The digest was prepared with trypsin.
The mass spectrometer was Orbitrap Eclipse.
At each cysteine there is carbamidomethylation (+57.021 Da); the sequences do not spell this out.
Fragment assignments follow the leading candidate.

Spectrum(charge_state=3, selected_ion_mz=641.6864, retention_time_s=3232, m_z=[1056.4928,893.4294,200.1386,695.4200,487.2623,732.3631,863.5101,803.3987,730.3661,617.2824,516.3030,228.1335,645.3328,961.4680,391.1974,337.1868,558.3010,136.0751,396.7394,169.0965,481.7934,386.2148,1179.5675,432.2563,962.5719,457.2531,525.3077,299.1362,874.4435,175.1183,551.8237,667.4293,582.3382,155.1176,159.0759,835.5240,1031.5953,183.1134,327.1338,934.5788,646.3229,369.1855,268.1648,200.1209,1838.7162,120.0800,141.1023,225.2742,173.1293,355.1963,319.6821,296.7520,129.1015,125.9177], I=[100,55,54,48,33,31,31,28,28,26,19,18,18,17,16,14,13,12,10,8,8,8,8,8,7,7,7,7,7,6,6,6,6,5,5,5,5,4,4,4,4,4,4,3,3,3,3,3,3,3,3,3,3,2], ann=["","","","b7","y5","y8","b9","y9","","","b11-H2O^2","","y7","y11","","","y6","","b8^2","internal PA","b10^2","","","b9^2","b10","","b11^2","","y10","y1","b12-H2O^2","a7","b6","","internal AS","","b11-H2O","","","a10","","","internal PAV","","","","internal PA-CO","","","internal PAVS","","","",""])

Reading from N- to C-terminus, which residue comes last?
Arginine, i.e. R.

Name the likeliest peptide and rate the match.
RPGASLLPAVSAASSAPASGR
ID confidence: almost certain